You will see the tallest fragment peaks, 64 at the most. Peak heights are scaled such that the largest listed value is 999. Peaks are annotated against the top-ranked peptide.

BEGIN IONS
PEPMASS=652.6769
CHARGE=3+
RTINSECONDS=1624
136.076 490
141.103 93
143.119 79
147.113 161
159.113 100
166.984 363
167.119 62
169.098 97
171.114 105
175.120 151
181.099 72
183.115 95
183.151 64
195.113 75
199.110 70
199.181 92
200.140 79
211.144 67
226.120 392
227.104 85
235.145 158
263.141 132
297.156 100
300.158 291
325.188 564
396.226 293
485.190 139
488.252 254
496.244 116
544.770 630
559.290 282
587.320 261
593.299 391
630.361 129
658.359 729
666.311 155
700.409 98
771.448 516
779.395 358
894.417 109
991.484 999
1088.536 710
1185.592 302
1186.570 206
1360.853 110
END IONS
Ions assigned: [(136.076, "Y immonium"), (141.103, "a2"), (147.113, "y1"), (167.119, "internal PP-28"), (169.098, "b2"), (183.151, "internal LP-28"), (195.113, "internal PP"), (199.110, "internal PE-28"), (211.144, "internal LP"), (226.120, "internal PQ"), (227.104, "internal PE"), (235.145, "internal VY-28"), (263.141, "internal VY"), (297.156, "b3"), (325.188, "internal PQV"), (396.226, "b4"), (485.190, "internal PEEE"), (488.252, "internal PQVY"), (496.244, "y8(2+)"), (544.770, "y9(2+)"), (559.290, "b5"), (587.320, "internal PQVYV"), (593.299, "y10(2+)"), (630.361, "a6"), (658.359, "b6"), (700.409, "internal PQVYVL"), (771.448, "b7"), (894.417, "y7"), (991.484, "y8"), (1088.536, "y9"), (1185.592, "y10")]
Peptide candidates:
- APQVYVLPPPEEEMTKK: 99%
Calculated monoisotopic mass: 1955.0074 Da; Precursor error: +0.8 ppm; Matched intensity: 79%; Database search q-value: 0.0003; Neutral mass: 1955.009 Da; Order not fixed by the main ion series: A1-P2, E11-K16

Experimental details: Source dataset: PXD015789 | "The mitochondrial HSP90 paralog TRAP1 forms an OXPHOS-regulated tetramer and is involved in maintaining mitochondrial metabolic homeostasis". The sample derives from Homo sapiens. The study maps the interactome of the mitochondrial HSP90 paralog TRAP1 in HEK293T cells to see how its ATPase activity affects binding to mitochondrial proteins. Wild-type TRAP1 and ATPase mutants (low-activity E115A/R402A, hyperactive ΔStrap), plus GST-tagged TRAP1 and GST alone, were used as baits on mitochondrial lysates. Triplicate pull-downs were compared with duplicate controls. Sample details: strain: HEK293T; material: mitochondrial lysate pull-down; treatment: bait: TRAP1 wild type. Proteins were subjected to digestion with trypsin. Which instrument and fragmentation? Q Exactive and HCD.